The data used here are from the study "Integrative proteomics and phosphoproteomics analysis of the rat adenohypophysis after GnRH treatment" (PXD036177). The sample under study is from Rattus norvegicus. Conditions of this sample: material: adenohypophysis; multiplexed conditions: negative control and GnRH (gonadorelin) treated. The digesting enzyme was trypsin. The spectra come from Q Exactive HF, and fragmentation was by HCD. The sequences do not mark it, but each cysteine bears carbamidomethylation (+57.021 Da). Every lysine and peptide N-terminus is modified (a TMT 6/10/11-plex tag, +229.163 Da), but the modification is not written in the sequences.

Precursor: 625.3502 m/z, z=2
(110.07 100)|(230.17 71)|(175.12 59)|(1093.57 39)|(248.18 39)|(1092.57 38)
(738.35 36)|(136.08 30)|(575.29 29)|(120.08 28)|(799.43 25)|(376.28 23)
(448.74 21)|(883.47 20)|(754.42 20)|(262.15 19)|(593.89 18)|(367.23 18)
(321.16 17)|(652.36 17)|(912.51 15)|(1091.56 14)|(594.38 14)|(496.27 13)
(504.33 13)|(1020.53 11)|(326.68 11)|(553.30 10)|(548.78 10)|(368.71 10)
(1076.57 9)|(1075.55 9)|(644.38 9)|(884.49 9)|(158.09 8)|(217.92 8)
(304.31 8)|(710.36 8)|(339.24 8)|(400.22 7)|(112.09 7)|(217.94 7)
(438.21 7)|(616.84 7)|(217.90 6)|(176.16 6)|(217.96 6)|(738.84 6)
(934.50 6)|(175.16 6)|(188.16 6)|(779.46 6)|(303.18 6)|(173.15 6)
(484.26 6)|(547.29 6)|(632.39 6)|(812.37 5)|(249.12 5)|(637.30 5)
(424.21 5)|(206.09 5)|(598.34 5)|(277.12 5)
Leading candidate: HEGVFIYR [0.99]
Modified residues: only the fixed ones | Elemental formula: C56[13C]4H89N14[15N]O14 | Calculated monoisotopic mass: 1248.6818 Da | Mass error: +3.2 ppm | Share of listed intensity explained: 49% | Backbone bonds with an ion: 7 of 7 | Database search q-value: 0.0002 | Source protein: RCG32973 (Fbll1, A6HDI9) | Species: Rattus norvegicus | Neutral mass: 1248.686 Da
Fragment annotation:
(110.07 100) <H immonium>|(230.17 71) <intact tag>|(175.12 59) <y1>|(1093.57 39) <?>|(248.18 39) <?>|(1092.57 38) <?>
(738.35 36) <?>|(136.08 30) <Y immonium>|(575.29 29) <?>|(120.08 28) <F immonium>|(799.43 25) <b5>|(376.28 23) <?>
(448.74 21) <?>|(883.47 20) <y7>|(754.42 20) <y6>|(262.15 19) <?>|(593.89 18) <?>|(367.23 18) <b1>
(321.16 17) <y2-NH3>|(652.36 17) <b4>|(912.51 15) <b6>|(1091.56 14) <?>|(594.38 14) <?>|(496.27 13) <b2>
(504.33 13) <?>|(1020.53 11) <?>|(326.68 11) <b4++>|(553.30 10) <b3>|(548.78 10) <?>|(368.71 10) <?>
(1076.57 9) <?>|(1075.55 9) <?>|(644.38 9) <?>|(884.49 9) <?>|(158.09 8) <y1-NH3>|(217.92 8) <?>
(304.31 8) <?>|(710.36 8) <?>|(339.24 8) <a1>|(400.22 7) <b5++>|(112.09 7) <R-NH3 immonium>|(217.94 7) <?>
(438.21 7) <?>|(616.84 7) <precursor-NH3++>|(217.90 6) <?>|(176.16 6) <?>|(217.96 6) <?>|(738.84 6) <?>
(934.50 6) <?>|(175.16 6) <?>|(188.16 6) <?>|(779.46 6) <?>|(303.18 6) <?>|(173.15 6) <?>
(484.26 6) <?>|(547.29 6) <?>|(632.39 6) <?>|(812.37 5) <?>|(249.12 5) <?>|(637.30 5) <?>
(424.21 5) <?>|(206.09 5) <?>|(598.34 5) <y4>|(277.12 5) <?>